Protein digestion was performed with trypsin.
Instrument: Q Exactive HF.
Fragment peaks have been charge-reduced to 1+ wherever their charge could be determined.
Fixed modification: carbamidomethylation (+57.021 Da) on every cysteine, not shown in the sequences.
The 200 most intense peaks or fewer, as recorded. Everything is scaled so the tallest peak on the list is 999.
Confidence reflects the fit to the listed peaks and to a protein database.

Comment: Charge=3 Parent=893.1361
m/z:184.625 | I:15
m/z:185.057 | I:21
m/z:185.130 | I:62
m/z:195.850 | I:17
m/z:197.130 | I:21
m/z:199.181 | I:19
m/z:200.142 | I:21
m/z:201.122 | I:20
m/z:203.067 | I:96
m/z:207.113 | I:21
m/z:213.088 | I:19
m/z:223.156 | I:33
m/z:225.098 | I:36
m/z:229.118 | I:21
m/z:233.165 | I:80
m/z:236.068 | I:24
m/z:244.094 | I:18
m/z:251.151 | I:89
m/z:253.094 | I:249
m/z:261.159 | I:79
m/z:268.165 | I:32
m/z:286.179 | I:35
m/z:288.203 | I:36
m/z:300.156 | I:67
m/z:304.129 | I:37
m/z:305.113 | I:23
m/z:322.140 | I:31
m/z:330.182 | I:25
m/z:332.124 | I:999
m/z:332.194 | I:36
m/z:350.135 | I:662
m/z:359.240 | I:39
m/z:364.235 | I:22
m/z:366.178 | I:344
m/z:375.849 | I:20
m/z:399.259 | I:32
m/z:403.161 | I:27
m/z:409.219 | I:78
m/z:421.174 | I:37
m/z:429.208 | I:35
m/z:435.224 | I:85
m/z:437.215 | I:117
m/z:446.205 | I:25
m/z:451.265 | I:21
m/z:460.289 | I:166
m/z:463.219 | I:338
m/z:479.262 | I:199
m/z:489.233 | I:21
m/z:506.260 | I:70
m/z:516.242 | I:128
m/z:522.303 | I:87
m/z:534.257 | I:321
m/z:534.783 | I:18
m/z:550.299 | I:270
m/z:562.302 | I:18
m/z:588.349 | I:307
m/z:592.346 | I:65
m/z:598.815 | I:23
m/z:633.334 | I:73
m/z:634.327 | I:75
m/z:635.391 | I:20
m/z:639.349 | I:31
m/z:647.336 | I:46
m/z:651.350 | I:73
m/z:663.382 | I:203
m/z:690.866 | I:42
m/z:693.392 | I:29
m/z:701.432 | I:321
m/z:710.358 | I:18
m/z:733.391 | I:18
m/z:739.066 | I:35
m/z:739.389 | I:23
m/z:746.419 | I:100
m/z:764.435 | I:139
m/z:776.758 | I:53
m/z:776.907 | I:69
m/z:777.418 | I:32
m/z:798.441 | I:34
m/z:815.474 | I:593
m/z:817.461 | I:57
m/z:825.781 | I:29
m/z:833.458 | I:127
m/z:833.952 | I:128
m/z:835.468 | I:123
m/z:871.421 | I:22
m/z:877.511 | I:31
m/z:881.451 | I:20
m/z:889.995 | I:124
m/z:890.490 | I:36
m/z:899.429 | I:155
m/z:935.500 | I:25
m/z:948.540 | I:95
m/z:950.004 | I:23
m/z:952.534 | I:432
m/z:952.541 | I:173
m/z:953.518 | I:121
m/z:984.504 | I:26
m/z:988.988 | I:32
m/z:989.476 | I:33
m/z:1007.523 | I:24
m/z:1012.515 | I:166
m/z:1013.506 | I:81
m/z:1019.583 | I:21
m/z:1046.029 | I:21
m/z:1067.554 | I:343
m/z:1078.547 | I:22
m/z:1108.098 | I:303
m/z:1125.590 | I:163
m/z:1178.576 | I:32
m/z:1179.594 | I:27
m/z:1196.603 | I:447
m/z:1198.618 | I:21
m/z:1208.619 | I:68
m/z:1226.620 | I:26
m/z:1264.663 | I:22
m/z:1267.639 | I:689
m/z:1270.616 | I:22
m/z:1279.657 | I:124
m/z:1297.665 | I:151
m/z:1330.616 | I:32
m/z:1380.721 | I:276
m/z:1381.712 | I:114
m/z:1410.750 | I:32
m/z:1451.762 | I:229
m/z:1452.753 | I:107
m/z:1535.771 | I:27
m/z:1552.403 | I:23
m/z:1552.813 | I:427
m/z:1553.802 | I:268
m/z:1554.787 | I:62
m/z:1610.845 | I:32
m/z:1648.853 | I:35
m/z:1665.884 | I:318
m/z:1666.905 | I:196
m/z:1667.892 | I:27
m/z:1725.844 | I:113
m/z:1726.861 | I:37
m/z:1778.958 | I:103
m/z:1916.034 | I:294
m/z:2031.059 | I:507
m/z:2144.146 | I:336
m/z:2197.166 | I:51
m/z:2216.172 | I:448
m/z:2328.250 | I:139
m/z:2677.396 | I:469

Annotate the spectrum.
m/z 288.203: y2+ +LR
m/z 359.240: y3+ +A
m/z 460.289: y4+ +T
m/z 588.349: y5+ +Q
m/z 701.432: y6+ +I
m/z 815.474: y7+ +N
m/z 952.534: y8+ +H
m/z 1067.554: y9+ +D
m/z 1196.603: y10+ +E
m/z 1267.639: y11+ +A
m/z 634.327: y11++
m/z 1380.721: y12+ +L
m/z 690.866: y12++
m/z 1451.762: y13+ +A
m/z 1552.813: y14+ +T
m/z 776.907: y14++
m/z 1665.884: y15+ +I
m/z 833.458: y15++
m/z 1778.958: y16+ +L
m/z 889.995: y16++
m/z 1916.034: y17+ +H
m/z 2031.059: y18+ +D
m/z 2144.146: y19+ +I
m/z 1108.098: y20++ +A
m/z 2328.250: y21+ +I
m/z 776.758: y21+++
m/z 825.781: y22+++ +F
m/z 203.067: b2+ +DS
m/z 350.135: b3+ +F
m/z 463.219: b4+ +I
m/z 534.257: b5+ +A
m/z 647.336: b6+ +I
m/z 899.429: b8+ +DH
m/z 1012.515: b9+ +L
m/z 1125.590: b10+ +I
m/z 1297.665: b12+ +TA
m/z 1410.750: b13+ +L
m/z 1610.845: b15+ +AE
m/z 988.988: b18++ +DHN
m/z 798.441: y7-NH3+
m/z 935.500: y8-NH3+
m/z 1178.576: y10-H2O+
m/z 1535.771: y14-NH3+
m/z 1648.853: y15-NH3+
m/z 950.004: y17-NH3++
m/z 1007.523: y18-NH3++
m/z 2197.166: y20-H2O+
m/z 185.057: b2-H2O+
m/z 332.124: b3-H2O+
m/z 516.242: b5-H2O+
m/z 1208.619: b11-H2O+
m/z 1279.657: b12-H2O+
m/z 322.140: a3+
m/z 435.224: a4+
m/z 506.260: a5+
m/z 2677.396: precursor+
m/z 185.130: int. IA
m/z 201.122: int. ID-CO
m/z 223.156: int. HL-CO
m/z 225.098: int. DH-CO
m/z 229.118: int. ID
m/z 233.165: int. FI-CO
m/z 251.151: int. HL
m/z 253.094: int. DH
m/z 261.159: int. FI
m/z 268.165: int. ITA-H2O
m/z 286.179: int. ITA
m/z 300.156: int. AID
m/z 364.235: int. HLI
m/z 366.178: int. IDH
m/z 399.259: int. LITA
m/z 437.215: int. AIDH
m/z 479.262: int. IDHL
m/z 890.490: y16++ M+1
m/z 1381.712: y12+ M+1
m/z 1452.753: y13+ M+1

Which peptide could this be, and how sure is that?
DSFIAIDHLITALAEDHNIQTALR, 99%